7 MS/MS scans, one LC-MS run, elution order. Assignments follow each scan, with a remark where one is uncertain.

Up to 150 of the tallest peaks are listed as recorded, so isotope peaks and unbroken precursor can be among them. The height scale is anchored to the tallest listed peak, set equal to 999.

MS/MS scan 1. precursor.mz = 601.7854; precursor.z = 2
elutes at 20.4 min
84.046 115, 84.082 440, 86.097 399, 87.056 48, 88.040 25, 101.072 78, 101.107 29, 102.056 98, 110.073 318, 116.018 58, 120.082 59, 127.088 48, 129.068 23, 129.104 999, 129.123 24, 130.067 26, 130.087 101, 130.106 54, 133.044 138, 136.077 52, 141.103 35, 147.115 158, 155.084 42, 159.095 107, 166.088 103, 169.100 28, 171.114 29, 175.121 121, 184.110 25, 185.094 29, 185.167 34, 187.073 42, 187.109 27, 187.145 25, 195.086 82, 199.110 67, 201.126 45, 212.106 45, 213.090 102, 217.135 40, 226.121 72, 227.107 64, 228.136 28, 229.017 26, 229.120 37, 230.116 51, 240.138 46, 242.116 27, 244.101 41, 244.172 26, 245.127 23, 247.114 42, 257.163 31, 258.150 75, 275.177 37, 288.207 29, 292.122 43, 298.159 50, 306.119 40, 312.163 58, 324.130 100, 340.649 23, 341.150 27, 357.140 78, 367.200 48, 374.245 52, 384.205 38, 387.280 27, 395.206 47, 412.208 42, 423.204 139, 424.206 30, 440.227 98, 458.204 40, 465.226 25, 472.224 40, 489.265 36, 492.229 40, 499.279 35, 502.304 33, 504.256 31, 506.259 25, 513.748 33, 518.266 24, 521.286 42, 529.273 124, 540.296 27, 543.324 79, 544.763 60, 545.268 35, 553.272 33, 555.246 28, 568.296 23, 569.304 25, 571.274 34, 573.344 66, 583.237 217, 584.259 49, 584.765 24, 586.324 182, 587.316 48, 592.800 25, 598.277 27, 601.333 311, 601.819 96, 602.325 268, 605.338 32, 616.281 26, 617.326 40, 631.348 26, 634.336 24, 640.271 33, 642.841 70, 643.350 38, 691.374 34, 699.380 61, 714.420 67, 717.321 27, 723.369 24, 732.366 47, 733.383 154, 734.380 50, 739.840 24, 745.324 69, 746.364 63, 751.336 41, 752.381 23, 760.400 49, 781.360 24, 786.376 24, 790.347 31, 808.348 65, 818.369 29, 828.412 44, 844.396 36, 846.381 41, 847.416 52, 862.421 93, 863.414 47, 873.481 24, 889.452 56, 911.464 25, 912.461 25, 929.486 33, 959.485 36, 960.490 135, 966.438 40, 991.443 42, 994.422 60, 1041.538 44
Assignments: 86.10 imm L/I, 733.38 y6, 423.20 y7-NH3(2+), 133.04 imm C(cam), 175.12 y1, 84.05 imm E-H2O, 102.06 imm E, 862.42 y7, 573.34 y5, 544.76 y9(2+), 734.38 y6 isotope, 87.06 a1, 212.11 b2, 545.27 y9(2+) isotope, 502.30 y4, 288.21 y2, 387.28 y3, 341.15 b3, 88.04 imm D, 184.11 a2
Peptide: NPEEC(cam)ADVLR [85%] or none of these [15%]
Precursor error: +13.7 ppm; Source protein: WD repeat-containing protein 11 (WDR11, Q9BZH6); Position in protein: 1101-1110; Protein's organism: Homo sapiens; Specificity: one end was not made by the enzyme; Stretches of unproven order: none

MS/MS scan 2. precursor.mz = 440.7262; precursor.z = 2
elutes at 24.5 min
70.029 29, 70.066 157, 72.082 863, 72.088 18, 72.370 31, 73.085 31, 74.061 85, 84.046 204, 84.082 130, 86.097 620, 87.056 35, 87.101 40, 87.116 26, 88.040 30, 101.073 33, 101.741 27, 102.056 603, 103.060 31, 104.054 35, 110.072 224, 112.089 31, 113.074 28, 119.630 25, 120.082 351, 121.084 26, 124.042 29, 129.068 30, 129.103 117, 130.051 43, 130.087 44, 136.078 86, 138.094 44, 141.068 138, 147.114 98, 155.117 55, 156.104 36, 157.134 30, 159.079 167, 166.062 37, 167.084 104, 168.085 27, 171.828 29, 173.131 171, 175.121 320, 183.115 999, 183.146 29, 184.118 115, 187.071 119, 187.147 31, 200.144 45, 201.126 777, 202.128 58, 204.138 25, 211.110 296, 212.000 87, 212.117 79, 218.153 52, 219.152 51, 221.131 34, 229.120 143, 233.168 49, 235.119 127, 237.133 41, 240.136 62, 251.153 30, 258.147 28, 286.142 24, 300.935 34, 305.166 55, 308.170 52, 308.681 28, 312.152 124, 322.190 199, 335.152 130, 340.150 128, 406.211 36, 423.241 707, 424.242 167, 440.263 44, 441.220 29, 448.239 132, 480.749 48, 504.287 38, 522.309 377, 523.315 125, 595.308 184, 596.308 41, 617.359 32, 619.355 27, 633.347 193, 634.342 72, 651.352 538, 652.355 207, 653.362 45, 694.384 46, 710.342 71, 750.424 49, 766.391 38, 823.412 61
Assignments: 72.08 imm V, 86.10 imm L/I, 102.06 a1, 120.08 imm F, 175.12 y1, 84.05 imm E-H2O, 595.31 y4, 159.08 a2, 448.24 y3, 335.15 y2, 187.07 b2, 694.38 y5, 596.31 y4 isotope, 87.10 imm L/I isotope, 103.06 a1 isotope, 73.09 imm V isotope, 112.09 imm R-NH3, 258.15 a3, 121.08 imm F isotope, 286.14 b3
Peptide: EGVFIC(cam)R [55%] or none of these [45%]

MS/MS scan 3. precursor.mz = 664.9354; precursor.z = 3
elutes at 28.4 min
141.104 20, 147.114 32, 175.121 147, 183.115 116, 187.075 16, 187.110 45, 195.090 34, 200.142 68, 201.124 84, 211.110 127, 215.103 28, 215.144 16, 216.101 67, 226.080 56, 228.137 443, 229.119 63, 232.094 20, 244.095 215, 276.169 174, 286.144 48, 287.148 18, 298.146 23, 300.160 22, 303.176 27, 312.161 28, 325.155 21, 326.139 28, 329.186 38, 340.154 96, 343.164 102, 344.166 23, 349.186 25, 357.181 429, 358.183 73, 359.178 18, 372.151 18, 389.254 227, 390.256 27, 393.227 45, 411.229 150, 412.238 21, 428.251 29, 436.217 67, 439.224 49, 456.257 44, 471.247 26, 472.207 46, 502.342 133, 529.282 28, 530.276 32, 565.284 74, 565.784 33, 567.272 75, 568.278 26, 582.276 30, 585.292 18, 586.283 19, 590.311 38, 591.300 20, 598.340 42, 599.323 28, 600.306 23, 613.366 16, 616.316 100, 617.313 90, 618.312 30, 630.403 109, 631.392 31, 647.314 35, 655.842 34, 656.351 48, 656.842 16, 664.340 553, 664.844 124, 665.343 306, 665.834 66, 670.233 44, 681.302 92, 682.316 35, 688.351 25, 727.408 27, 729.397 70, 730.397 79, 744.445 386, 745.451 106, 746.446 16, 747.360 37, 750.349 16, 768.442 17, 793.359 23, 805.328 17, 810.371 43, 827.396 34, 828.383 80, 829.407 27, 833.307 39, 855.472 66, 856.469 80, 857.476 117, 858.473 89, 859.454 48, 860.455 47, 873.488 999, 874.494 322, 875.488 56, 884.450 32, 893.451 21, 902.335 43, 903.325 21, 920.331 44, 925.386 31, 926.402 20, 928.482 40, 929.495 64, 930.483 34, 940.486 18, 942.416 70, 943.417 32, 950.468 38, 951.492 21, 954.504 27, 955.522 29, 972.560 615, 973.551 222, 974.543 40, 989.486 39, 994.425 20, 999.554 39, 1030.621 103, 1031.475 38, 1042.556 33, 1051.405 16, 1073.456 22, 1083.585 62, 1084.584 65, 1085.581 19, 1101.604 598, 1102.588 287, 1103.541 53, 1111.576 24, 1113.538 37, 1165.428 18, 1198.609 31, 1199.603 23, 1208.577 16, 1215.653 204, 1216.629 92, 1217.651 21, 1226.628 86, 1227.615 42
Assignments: 175.12 y1, 681.30 y6, 828.38 y7, 942.42 y8, 436.22 y4, 670.23 b7, 920.33 b9, 902.34 b9-H2O, 810.37 y7-H2O, 833.31 b8, 195.09 b2, 943.42 y8 isotope, 925.39 y8-NH3, 349.19 y3, 1073.46 y9, 1165.43 b11
Peptide: GHMDDGGYSMNFNMSSSR [90%]
Precursor error: +14.2 ppm; Specificity: one end was not made by the enzyme; Stretches of unproven order: G1-H2, M3-G7, N13-M14

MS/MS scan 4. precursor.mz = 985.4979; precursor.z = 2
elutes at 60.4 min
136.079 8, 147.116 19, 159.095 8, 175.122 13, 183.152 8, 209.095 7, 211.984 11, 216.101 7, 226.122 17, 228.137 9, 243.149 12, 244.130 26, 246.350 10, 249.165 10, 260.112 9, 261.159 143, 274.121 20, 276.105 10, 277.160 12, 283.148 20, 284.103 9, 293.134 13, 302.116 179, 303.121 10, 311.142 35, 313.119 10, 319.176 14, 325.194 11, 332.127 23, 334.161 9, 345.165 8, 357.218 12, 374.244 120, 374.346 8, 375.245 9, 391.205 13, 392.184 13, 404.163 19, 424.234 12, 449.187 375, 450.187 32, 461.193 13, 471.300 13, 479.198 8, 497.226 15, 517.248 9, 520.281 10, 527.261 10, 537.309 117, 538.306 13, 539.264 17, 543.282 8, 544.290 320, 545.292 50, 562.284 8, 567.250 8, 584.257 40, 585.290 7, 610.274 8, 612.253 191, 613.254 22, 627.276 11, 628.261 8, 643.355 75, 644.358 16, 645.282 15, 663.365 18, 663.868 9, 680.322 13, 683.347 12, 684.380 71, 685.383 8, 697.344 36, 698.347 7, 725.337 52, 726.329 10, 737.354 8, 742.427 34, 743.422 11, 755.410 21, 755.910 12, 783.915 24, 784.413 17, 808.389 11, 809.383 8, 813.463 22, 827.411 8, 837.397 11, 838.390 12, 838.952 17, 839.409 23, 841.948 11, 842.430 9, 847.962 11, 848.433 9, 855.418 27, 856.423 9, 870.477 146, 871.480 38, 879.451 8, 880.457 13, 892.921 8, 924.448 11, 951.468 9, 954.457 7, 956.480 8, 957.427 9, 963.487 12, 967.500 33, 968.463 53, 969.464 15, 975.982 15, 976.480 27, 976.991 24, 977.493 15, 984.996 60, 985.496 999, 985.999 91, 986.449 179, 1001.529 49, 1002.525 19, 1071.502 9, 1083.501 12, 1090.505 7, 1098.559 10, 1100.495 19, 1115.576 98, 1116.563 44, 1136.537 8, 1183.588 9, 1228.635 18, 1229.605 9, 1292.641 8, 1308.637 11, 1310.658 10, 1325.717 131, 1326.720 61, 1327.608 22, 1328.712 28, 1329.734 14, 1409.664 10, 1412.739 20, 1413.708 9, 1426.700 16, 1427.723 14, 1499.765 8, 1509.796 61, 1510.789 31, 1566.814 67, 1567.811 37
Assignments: 985.50 parent(2+), 544.29 y5, 870.48 y9, 1325.72 y13, 1115.58 y11, 986.00 parent(2+) isotope, 643.36 y6, 1566.81 y16, 1326.72 y13 isotope, 1509.80 y15, 545.29 y5 isotope, 1001.53 y10, 871.48 y9 isotope, 1567.81 y16 isotope, 742.43 y7, 1510.79 y15 isotope, 855.42 b9, 976.48 parent-H2O(2+), 783.92 y16(2+), 976.99 parent-H2O(2+) isotope, 1327.61 b14, 813.46 y8, 755.41 y15(2+), 1412.74 y14, 404.16 b4, 1002.53 y10 isotope, 1100.50 b11, 1228.64 y12, 663.37 y13(2+), 838.95 y17-H2O(2+), 784.41 y16(2+) isotope, 1426.70 b15, 644.36 y6 isotope, 645.28 b7, 977.49 parent-H2O(2+) 2nd isotope, 319.18 y3, 461.19 b5, 175.12 y1, 755.91 y15(2+) isotope, 838.39 b9-NH3, 837.40 b9-H2O, 1409.66 b15-NH3, 527.26 y5-NH3, 276.11 b3, 1098.56 y11-NH3, 856.42 b9 isotope, 663.87 y13(2+) isotope, 228.14 int. GAV, 827.41 a9
Peptide: SGMQGPSPINMGAVVPQGSR [99%]
Precursor error: +15.4 ppm; Source protein: Cleavage stimulation factor subunit 2 (CSTF2, P33240); Position in protein: 480-499; Protein's organism: Homo sapiens; Specificity: one end was not made by the enzyme; Stretches of unproven order: S1-M3, P16-Q17, G18-S19

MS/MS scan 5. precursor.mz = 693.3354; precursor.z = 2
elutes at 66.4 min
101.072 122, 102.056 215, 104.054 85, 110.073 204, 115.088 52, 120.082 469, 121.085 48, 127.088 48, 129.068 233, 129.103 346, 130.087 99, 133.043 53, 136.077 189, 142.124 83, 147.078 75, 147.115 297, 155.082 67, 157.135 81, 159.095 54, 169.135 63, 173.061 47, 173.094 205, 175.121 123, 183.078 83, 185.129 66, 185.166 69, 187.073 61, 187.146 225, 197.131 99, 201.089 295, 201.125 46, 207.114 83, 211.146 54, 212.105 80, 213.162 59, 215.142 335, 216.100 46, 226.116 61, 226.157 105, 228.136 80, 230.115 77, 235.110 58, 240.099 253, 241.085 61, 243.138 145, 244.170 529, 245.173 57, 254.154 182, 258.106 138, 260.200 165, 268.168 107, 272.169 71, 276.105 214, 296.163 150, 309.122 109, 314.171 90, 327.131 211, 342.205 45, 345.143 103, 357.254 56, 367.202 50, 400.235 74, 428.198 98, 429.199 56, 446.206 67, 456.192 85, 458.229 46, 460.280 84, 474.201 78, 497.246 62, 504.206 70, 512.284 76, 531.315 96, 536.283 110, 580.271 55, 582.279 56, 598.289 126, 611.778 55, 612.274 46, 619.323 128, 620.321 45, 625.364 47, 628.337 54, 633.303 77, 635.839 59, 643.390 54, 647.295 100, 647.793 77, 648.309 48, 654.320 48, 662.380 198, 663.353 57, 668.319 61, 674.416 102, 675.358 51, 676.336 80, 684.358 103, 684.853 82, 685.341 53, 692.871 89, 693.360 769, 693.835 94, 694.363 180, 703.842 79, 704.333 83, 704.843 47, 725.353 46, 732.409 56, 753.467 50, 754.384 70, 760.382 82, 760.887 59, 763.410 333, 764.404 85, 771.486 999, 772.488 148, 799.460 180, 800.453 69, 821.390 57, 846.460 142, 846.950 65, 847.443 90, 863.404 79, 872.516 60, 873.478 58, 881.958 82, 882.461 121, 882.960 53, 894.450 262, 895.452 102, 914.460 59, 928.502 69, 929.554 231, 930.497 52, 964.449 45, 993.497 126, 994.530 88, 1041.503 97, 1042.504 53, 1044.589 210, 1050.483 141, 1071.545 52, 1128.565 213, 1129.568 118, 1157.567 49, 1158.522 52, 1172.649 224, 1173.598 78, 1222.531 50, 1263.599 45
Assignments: 120.08 imm F, 129.10 y1-H2O, 763.41 y7, 147.12 y1, 894.45 y8, 240.10 b2-H2O, 102.06 a1, 1128.57 y10, 327.13 b3-H2O, 260.20 y2, 296.16 int. AEI-H2O, 258.11 b2, 101.07 imm Q, 1129.57 y10 isotope, 345.14 b3, 895.45 y8 isotope, 130.09 y1-NH3, 1041.50 y9, 531.32 y5, 314.17 int. AEI, 104.05 imm M, 460.28 y4, 474.20 b4-H2O, 230.12 a2, 241.09 b2-NH3, 1042.50 y9 isotope, 1222.53 b11-NH3, 121.09 imm F isotope
Peptide: EQSFMTMAAEIK [99%]
Precursor error: +14.1 ppm; Source protein: Ras-related protein Rab-1A (RAB1A, P62820); Position in protein: 162-173; Protein's organism: Homo sapiens; Specificity: one end was not made by the enzyme; Stretches of unproven order: E1-Q2, T6-M7, A9-E10

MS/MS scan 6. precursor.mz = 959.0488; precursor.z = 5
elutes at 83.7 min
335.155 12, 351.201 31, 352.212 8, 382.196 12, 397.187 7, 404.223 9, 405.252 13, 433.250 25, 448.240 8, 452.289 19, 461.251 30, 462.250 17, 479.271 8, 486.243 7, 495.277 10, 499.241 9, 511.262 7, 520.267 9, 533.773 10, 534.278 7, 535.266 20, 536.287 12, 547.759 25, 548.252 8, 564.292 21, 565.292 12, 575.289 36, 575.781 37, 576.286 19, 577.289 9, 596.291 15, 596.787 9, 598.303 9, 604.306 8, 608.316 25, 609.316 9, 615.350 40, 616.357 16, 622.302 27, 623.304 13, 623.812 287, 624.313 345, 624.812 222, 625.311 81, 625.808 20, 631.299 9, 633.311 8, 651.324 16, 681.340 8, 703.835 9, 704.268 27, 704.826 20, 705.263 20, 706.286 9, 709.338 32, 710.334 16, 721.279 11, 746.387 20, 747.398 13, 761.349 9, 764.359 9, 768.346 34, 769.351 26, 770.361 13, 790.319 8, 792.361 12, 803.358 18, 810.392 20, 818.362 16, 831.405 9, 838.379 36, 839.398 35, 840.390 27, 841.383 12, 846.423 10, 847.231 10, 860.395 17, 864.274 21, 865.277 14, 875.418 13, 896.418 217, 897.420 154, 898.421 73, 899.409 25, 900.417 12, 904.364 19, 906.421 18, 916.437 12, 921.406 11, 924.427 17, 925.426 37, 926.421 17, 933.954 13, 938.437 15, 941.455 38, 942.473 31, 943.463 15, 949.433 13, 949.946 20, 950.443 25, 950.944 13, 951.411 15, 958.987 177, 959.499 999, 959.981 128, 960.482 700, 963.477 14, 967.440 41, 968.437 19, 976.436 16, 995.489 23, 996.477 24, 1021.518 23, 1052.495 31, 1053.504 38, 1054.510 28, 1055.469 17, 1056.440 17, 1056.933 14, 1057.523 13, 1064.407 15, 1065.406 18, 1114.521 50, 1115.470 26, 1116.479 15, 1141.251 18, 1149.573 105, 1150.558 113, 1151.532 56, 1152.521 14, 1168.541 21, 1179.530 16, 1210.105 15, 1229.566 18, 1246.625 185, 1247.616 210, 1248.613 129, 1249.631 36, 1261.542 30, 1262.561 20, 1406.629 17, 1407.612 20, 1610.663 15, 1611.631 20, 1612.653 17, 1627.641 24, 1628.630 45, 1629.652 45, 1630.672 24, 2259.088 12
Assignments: 624.31 b11(2+), 624.81 b11(2+) isotope, 1247.62 b11, 1248.61 b11 isotope, 1150.56 b10, 625.31 b11(2+) 2nd isotope, 575.78 b10(2+), 838.38 y7, 709.34 y6, 1261.54 y10, 622.30 y5, 625.81 b11(2+) 3rd isotope, 535.27 y4, 576.29 b10(2+) isotope, 924.43 b24(3+), 623.30 y5 isotope, 382.20 b3, 335.16 y2, 495.28 b4, 681.34 b12(2+), 448.24 y3
Peptide: LMHLT(-h2o)SEELNPNP(ox)DKEKPPC(cam)NAQELEEC(cam)DIFFEESSSLC(cam)R [10%] or LMHLT(-h2o)SEELNPNPDKEKP(ox)PC(cam)NAQELEEC(cam)DIFFEESSSLC(cam)R [10%] or LMHLT(-h2o)SEELNPNPDKEKPP(ox)C(cam)NAQELEEC(cam)DIFFEESSSLC(cam)R [10%] or none of these [70%]

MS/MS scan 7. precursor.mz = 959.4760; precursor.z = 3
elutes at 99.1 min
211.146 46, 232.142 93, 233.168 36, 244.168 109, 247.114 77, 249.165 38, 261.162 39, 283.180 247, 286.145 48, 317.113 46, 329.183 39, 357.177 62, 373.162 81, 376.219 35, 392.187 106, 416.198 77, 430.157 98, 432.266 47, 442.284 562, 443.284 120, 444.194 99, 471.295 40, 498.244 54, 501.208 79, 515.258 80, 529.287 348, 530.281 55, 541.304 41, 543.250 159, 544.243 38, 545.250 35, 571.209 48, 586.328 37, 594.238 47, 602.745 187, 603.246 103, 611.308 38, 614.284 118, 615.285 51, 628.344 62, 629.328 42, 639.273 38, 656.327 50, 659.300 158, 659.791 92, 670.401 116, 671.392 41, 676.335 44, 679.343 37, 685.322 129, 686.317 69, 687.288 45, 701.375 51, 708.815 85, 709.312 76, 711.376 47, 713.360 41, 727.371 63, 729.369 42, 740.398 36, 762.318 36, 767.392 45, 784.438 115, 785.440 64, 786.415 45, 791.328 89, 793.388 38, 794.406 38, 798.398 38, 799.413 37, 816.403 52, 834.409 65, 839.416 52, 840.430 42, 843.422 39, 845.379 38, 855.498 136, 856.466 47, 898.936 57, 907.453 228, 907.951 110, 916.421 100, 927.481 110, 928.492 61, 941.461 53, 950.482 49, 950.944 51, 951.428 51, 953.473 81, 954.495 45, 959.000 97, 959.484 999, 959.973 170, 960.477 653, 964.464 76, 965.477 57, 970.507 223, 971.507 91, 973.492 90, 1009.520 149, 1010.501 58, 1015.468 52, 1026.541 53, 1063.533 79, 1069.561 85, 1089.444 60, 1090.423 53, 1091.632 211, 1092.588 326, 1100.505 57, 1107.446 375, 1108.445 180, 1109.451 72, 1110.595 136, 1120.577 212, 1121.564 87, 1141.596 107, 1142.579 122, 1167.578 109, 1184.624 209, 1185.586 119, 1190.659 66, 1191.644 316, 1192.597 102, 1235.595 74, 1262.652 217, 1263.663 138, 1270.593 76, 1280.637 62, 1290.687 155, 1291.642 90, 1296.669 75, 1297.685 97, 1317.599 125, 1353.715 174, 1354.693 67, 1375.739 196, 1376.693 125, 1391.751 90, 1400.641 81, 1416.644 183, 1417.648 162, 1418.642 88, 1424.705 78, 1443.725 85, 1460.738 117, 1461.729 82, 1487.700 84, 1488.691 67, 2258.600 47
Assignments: 442.28 y4, 970.51 y9, 1184.62 y11, 1416.64 b16, 1417.65 b16 isotope, 443.28 y4 isotope, 1460.74 y13, 670.40 y6, 784.44 y7, 1167.58 y11-NH3, 1297.69 y12, 232.14 y2, 971.51 y9 isotope, 1418.64 b16 2nd isotope, 1443.73 y13-NH3, 1069.56 y10, 1461.73 y13 isotope, 953.47 parent-H2O(3+), 785.44 y7 isotope, 1280.64 y25(2+), 317.11 b4
Peptide: GSGDPSSSSSSGNPLVYLDVDANGK(carb)PLGR [40%] or none of these [60%]

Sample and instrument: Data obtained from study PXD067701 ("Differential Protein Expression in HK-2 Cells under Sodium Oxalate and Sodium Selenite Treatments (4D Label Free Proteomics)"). Source species: Homo sapiens. Sample details: strain: HK-2; material: cells. Digestion of the proteins employed trypsin. Which instrument and fragmentation? Q Exactive and HCD.